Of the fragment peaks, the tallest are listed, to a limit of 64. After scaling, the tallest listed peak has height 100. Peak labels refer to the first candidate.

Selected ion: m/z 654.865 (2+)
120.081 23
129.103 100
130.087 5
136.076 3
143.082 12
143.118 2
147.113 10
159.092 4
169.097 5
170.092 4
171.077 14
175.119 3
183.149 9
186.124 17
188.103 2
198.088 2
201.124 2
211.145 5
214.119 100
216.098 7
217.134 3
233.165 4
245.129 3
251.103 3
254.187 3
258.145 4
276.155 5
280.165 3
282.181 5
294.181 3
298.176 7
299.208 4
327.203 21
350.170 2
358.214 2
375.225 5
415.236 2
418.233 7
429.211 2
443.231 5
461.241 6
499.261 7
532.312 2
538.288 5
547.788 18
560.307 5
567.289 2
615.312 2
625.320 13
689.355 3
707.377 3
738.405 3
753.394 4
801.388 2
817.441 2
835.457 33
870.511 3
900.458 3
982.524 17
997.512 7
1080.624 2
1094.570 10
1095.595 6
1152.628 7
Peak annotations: 214.119 is b2, 129.103 is a1, 835.457 is y7, 120.081 is immonium F, 327.203 is b3, 982.524 is y8, 186.124 is a2, 625.320 is y5, 147.113 is y1, 183.149 is internal PI-CO, 418.233 is y7++, 1152.628 is y10, 298.176 is internal PIS, 461.241 is internal PISY, 375.225 is y3, 130.087 is y1-NH3, 560.307 is internal PISYV, 211.145 is internal PI, 538.288 is y4, 276.155 is y2, 299.208 is a3, 258.145 is y2-H2O, 280.165 is internal PIS-H2O, 245.129 is internal FP, 738.405 is y6, 689.355 is internal PISYVE, 136.076 is immonium Y, 217.134 is internal FP-CO, 251.103 is internal SY, 350.170 is internal SYV, 358.214 is internal IFP, 415.236 is internal GIFP, 201.124 is internal IS, 817.441 is y7-H2O
Interpretation: [Carbamidomethyl]-VGIFPISYVEK
P(correct): 0.90
PTMs: carbamidomethylation on the N-terminus; Chemical formula: C63H97N13O17; Order not fixed by the main ion series: none

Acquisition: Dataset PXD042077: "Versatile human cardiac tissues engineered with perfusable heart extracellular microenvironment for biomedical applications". Sampled organism(s): Sus scrofa domesticus. Decellularized porcine heart extracellular matrix (HEM) hydrogel, used as a scaffold for engineered human cardiac tissues, was profiled by bottom-up proteomics. The design tests reproducibility across production batches from one donor (A#1–A#3) and across different donor hearts (A, B, C). The sample was digested using trypsin. Fragmentation: HCD; instrument: Q Exactive HF.